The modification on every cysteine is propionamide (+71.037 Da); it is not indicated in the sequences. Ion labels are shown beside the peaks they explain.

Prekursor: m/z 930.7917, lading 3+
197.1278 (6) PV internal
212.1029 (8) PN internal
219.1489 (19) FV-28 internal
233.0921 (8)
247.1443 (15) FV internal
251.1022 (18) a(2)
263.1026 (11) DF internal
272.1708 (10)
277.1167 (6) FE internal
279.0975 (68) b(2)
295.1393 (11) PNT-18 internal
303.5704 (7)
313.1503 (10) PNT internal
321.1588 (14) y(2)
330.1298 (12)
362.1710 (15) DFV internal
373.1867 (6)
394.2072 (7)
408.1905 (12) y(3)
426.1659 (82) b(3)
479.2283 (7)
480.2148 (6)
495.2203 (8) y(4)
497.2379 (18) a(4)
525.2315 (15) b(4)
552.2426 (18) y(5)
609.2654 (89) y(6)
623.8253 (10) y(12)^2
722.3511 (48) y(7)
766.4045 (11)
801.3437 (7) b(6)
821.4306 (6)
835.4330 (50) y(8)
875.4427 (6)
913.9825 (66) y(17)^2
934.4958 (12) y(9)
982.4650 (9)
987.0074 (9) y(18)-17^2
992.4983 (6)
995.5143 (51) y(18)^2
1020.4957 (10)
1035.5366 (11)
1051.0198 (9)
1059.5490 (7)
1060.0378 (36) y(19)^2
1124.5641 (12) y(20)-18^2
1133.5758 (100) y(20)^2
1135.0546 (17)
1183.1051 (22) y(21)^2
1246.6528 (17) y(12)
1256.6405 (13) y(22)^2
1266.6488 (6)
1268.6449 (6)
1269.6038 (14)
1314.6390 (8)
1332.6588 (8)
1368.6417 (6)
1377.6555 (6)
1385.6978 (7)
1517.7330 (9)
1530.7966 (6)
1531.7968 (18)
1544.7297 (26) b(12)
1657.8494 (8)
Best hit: YDFVFEYPRPVMPNTVLIGGSSCK
Assignment confidence: 99%
Close rivals: none
Modified residues: only the fixed ones | Molecular formula: C128H192N30O36S2 | Mass error: -0.9 ppm | Measured neutral mass: 2789.353 Da | Order not fixed by the main ion series: Y1-D2, P8-M12, P13-T15, C23-K24

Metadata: This one is from Bos taurus. Recorded for this sample: strain: German Holstein; material: kidney cortex and medulla; medium: total mixed ration, 15% crude protein. Digestion enzyme: trypsin. The mass spectrometer was Q Exactive HF.